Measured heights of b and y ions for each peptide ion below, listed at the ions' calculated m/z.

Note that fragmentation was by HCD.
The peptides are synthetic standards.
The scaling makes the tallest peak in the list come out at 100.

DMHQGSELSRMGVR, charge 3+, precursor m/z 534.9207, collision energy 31
785.288(2) b7
678.844(37) y12++
665.287(3) b12++
610.314(100) y11++
546.285(79) y10++
517.774(4) y9++
512.192(7) b4
474.258(1) y8++
462.249(3) y4
409.737(10) y7++
384.134(19) b3
331.209(2) y3
247.075(1) b2
175.119(8) y1

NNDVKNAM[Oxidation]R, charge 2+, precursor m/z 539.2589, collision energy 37
963.468(4) y8
849.425(24) y7
734.398(31) y6
635.329(73) y5
507.234(100) y4
482.237(21) y8++
425.216(15) y7++
393.191(18) y3
367.703(21) y6++
344.120(89) b3
322.154(8) y2
318.168(24) y5++
229.093(82) b2
175.119(49) y1

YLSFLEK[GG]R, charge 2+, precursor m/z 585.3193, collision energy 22
1006.568(5) y7
995.520(3) b7
893.484(100) y6
806.452(22) y5
753.382(2) b6
659.383(19) y4
624.339(3) b5
546.299(16) y3
511.255(3) b4
503.788(7) y7++
447.246(21) y6++
417.257(7) y2
364.187(12) b3
277.155(39) b2
175.119(3) y1

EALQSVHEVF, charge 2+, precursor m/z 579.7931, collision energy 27
993.500(18) b9
958.499(15) y8
894.432(17) b8
845.415(17) y7
717.357(31) y6
531.256(17) y4
479.753(7) y8++
447.719(8) b8++
442.230(3) b4
314.171(3) b3
265.155(5) y2
201.087(29) b2
166.086(100) y1

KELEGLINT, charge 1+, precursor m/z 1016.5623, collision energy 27
897.504(36) b8
888.467(2) y8
783.461(100) b7
759.425(8) y7
670.377(68) b6
646.341(4) y6
557.293(11) b5
517.298(2) y5
500.271(25) b4
371.229(8) b3
347.193(2) y3
258.145(5) b2
234.108(3) y2

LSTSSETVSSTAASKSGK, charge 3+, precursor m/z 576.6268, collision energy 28
1252.638(1) y13
1123.595(6) y12
1022.548(8) y11
923.479(34) y10
836.447(11) y9
807.894(77) y17++
764.378(100) y16++
749.415(10) y8
713.855(49) y15++
670.339(31) y14++
648.367(12) y7
626.823(10) y13++
605.278(3) b6
562.301(12) y12++
511.777(2) y11++
506.293(9) y5
462.243(9) y10++
419.261(2) y4
418.727(2) y9++
375.211(1) y8++
324.687(2) y7++
291.166(6) y3
201.123(29) b2
147.113(3) y1

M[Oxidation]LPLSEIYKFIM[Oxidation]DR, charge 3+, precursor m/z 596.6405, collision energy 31
1317.651(3) y10
1101.576(2) y8
988.492(10) y7
825.429(7) y6
820.939(3) y13++
764.397(100) y12++
715.871(9) y11++
697.334(11) y5
659.329(18) y10++
615.813(1) y9++
551.292(4) y8++
550.265(5) y4
494.750(1) y7++
437.181(2) y3
413.218(2) y6++
261.127(15) b2
175.119(6) y1

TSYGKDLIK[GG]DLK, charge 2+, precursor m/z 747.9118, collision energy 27
1348.711(11) b11
1306.737(16) y10
1235.627(63) b10
1143.673(55) y9
1120.600(23) b9
1086.652(15) y8
958.557(74) y7
878.462(35) b8
843.530(22) y6
765.378(22) b7
697.388(31) y11++
674.859(14) b11++
653.872(100) y10++
652.294(21) b6
618.317(6) b10++
617.362(48) y4
572.340(26) y9++
543.830(12) y8++
537.267(12) b5
409.172(12) b4
375.224(25) y3
260.197(79) y2
189.087(20) b2
147.113(32) y1

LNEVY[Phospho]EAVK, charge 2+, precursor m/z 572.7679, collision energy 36
1031.444(22) y8
917.402(11) y7
788.359(52) y6
699.275(4) b5
689.291(100) y5
456.245(3) b4
446.261(20) y4
394.683(1) y6++
357.177(14) b3
317.218(29) y3
246.181(21) y2
228.134(48) b2
147.113(33) y1

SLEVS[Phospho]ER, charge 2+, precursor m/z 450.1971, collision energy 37
471.160(8) y3
330.166(10) b3
304.162(40) y2
201.123(95) b2
175.119(100) y1

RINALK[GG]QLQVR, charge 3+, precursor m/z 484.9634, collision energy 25
938.553(3) b7
885.526(27) y6
810.494(13) b6
643.389(100) y5
639.886(3) b10++
590.352(6) b9++
568.357(90) b5
535.327(3) y8++
526.322(11) b8++
515.330(71) y4
499.809(6) y7++
469.780(15) b7++
455.272(48) b4
443.267(32) y6++
405.751(23) b6++
402.246(47) y3
384.235(11) b3
322.198(4) y5++
274.187(15) y2
270.192(3) b2
258.169(2) y4++
228.140(1) b4++
175.119(13) y1